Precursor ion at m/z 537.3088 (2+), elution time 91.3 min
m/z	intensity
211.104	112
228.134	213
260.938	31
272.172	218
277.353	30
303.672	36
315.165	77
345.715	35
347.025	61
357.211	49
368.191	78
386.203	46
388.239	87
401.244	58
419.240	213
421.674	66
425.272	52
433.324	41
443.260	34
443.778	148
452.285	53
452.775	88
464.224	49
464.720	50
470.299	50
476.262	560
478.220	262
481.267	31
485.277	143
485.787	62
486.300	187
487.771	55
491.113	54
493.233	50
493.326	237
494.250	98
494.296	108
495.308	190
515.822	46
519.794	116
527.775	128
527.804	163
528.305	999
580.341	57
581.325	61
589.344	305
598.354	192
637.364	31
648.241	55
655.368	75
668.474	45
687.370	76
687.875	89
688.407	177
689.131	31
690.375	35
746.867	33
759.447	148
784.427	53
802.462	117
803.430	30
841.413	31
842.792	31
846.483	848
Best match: NISAVAVRFP
Posterior probability: 98%
Monoisotopic mass: 1072.6029 Da; Backbone bonds with an ion: 5 of 9; From protein: Plexin-D1 (PLXND1, Q9Y4D7); Protein positions: 155-164; Taxon: Homo sapiens; Observed mass: 1072.603 Da; Order taken from the database: N1-I2, A6-V7, R8-P10
Fragment ions:
528.305 → p-H2O^2
846.483 → y8
589.344 → y5
228.134 → b2
419.240 → y3
688.407 → y6
759.447 → y7
485.277 → b5
211.104 → b2-NH3
368.191 → b4-H2O
315.165 → b3
655.368 → b7
386.203 → b4
637.364 → b7-H2O

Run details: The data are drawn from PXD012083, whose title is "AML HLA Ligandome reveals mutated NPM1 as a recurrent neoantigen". Biological source: Homo sapiens. Sample details: material: peripheral blood mononuclear cells; clinical group: acute myeloid leukemia; extract: HLA-bound peptides (immunoprecipitation). Was there a digestion step? No, the peptides were measured without protease treatment. For these spectra the fragmentation method was CID.